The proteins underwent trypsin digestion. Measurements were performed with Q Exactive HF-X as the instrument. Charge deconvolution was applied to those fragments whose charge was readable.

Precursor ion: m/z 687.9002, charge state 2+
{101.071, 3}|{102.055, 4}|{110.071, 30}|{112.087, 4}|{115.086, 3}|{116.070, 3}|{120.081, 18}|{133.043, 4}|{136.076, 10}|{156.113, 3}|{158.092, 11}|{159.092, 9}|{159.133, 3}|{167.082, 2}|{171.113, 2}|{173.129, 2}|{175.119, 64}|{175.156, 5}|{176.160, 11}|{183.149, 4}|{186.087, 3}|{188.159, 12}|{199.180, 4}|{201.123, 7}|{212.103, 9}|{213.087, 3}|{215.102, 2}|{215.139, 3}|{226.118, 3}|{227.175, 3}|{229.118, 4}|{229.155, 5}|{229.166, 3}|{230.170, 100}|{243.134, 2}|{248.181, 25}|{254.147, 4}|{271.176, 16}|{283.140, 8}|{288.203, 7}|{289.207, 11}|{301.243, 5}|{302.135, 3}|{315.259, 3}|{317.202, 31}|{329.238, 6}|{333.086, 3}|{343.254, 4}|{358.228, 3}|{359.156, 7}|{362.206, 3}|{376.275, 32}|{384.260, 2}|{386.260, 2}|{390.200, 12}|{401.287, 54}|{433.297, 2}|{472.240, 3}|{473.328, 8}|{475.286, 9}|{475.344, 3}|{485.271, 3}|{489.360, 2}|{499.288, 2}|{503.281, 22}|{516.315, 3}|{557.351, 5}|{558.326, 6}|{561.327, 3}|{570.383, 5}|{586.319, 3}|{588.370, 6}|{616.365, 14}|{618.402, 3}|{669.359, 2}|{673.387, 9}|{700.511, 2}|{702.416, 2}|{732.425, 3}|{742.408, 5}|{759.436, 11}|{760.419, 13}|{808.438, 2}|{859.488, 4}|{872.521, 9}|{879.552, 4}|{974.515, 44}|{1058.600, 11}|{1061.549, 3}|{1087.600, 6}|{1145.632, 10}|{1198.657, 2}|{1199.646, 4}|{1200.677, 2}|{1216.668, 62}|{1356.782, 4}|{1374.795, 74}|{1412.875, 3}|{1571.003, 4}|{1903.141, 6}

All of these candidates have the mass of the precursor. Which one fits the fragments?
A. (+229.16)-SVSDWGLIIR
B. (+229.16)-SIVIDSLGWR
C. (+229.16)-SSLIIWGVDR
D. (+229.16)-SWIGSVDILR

D. For the b and y ions, the match counts are 8 for A, 4 for B, 4 for C and 17 for D.

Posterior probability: 99%
Ion assignments:
  230.17 whole tag
  1374.80 prec
  175.12 y1
  401.29 y3
  974.52 b7
  317.20 b1
  503.28 b2
  271.18 y2-NH3
  616.37 b3
  760.42 b5
  289.21 a1
  759.44 y7
  1058.60 y9
  158.09 y1-NH3
  872.52 y8
  475.29 a2
  159.09 W immonium
  673.39 b4
  288.20 y2
  359.16 int(GSVD)
  588.37 a3
  1087.60 b8
  742.41 b5-H2O
  859.49 b6
  112.09 R-NH3 immonium
  732.43 a5
  516.32 y4
  485.27 b2-H2O
  302.14 int(SVD)
  499.29 y4-NH3
  702.42 y6
  384.26 y3-NH3
  1200.68 b9